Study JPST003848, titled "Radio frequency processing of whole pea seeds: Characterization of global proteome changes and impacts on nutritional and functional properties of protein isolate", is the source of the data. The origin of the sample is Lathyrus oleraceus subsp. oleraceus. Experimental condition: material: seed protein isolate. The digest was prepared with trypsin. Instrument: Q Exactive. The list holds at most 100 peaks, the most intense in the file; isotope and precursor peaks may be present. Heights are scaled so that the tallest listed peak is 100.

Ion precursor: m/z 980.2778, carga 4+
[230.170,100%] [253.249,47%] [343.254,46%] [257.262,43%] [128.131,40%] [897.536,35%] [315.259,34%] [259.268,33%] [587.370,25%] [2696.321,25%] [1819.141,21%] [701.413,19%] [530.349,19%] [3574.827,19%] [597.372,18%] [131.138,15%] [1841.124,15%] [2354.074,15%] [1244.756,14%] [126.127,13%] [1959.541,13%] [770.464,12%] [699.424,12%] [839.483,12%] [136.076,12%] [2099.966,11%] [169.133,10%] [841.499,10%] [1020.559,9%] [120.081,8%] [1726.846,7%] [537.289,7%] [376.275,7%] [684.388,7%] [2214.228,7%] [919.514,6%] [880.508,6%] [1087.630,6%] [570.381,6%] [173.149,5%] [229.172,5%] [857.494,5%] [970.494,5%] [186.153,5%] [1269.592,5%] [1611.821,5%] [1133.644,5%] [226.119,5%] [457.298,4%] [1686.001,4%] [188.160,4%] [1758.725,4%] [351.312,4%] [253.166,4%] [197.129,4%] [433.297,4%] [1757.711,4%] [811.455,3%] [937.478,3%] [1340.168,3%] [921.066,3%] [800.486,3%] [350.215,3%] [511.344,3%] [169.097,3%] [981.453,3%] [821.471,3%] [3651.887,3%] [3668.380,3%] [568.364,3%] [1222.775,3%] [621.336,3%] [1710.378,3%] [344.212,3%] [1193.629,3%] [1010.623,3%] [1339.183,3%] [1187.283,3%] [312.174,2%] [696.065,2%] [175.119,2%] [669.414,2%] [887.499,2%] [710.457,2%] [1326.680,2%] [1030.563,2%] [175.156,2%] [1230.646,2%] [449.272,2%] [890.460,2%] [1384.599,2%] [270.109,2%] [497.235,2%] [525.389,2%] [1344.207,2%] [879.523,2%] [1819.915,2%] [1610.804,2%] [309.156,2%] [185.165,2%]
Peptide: [+229.1629]-LPAGTTSYLVNQDDEEDLRLVDLVIPVNGPGK[+229.1629] + a sodium ion in place of a proton (+21.982 Da) (site open)
Confidence: 90%
Measured neutral mass: 3917.082 Da
Matched peaks:
376.275,y1+
433.297,y2+
530.349,y3+
587.370,y4+
701.413,y5+
800.486,y6+
897.536,y7+
449.272,y7++
1010.623,y8+
1222.775,y10+
1819.141,y15+
343.254,b1+
511.344,b3+
568.364,b4+
669.414,b5+
770.464,b6+
857.494,b7+
1020.559,b8+
1133.644,b9+
1611.821,b13+
1726.846,b14+
2099.966,b17+
2696.321,b22+
684.388,y5-NH3+
880.508,y7-NH3+
1087.630,y18-H2O++
839.483,b7-H2O+
315.259,a1+
1959.541,precursor++
226.119,PAG internal
136.076,Imm-Y
230.170,tag ion
126.127,reporter ion
128.131,reporter ion
131.138,reporter ion